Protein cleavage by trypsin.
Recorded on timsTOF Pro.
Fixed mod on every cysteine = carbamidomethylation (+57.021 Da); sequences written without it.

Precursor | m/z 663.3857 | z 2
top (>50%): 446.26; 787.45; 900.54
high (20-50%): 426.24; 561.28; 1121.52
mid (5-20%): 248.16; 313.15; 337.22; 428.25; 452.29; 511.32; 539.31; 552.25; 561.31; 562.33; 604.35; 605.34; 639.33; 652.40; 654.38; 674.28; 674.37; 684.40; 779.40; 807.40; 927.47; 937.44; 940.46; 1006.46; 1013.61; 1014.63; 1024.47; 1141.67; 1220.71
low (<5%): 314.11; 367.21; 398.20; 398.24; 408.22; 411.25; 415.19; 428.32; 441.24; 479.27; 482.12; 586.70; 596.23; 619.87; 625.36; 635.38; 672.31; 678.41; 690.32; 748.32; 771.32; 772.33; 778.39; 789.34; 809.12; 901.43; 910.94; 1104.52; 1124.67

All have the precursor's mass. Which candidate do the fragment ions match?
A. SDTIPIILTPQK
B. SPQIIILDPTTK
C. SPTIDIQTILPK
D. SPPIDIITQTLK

B, SPQIIILDPTTK.

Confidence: 99%
Marked peaks: 248.16 -> y2, 313.15 -> b3, 398.24 -> a4, 408.22 -> b4-H2O, 426.24 -> b4, 428.25 -> y4-H2O, 446.26 -> y4, 452.29 -> int. PQII, 511.32 -> a5, 539.31 -> b5, 561.28 -> y5, 562.33 -> y10-H2O++, 619.87 -> y11++, 635.38 -> b6-NH3, 652.40 -> b6, 654.38 -> p-H2O++, 674.37 -> y6, 787.45 -> y7, 900.54 -> y8, 1013.61 -> y9, 1124.67 -> y10-NH3, 1141.67 -> y10, 1220.71 -> y11-H2O